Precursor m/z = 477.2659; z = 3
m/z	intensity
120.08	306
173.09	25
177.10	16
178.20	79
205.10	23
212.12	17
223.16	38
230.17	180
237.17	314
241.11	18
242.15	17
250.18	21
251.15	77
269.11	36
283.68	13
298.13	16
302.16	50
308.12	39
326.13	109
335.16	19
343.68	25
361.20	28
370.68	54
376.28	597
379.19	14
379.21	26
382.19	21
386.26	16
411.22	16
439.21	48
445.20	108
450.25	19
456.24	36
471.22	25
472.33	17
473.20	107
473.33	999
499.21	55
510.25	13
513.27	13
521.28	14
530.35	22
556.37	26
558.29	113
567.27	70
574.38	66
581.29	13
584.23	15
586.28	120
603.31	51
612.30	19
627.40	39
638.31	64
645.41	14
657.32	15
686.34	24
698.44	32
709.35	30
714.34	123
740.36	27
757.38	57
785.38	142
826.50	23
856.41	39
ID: FGMHLQAATPK(+229.16)
Match confidence: firm
PTMs: a TMT 6/10/11-plex tag on K11; Calculated monoisotopic mass: 1428.7750 Da; Mass error: +0.6 ppm; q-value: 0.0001; From protein: Ornithine transcarbamylase, mitochondrial (Otc, P11725); Species: Mus musculus; Observed mass: 1428.776 Da; Order not shown by the fragments: F1-G2, M3-H4
Ion assignments:
y1 376.28
y2 473.33
y2^2+ 237.17
y3 574.38
y4 645.41
b2 205.10
b4 473.20
b5 586.28
b6 714.34
b7 785.38
b8 856.41
y3-18 556.37
y4-18 627.40
y5-18 698.44
y6-18 826.50
a2 177.10
a4 445.20
a5 558.29
a6 686.34
a7 757.38
int AT 173.09
int HL-28 223.16
int MH-28 241.11
int LQ 242.15
int HL 251.15
int MH 269.11
int GMH 326.13
int HLQ 379.21
int MHL 382.19
int GMHL 439.21
int HLQA 450.25
int MHLQ 510.25
imm F 120.08
cleaved tag 230.17

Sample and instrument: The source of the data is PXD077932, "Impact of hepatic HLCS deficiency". The sample was sourced from Mus musculus. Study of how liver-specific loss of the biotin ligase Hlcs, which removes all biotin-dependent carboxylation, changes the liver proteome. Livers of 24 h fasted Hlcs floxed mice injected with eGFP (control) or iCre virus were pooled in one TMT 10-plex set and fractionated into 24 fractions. Conditions of this sample: run type: fraction series; material: liver; genotype: Hlcs floxed; time: 24 h fasted; tmt mix: eGFP-injected control and iCre-injected Hlcs liver knockout; fraction: 4. The digesting enzyme was trypsin. Acquisition: HCD on Orbitrap Fusion Lumos.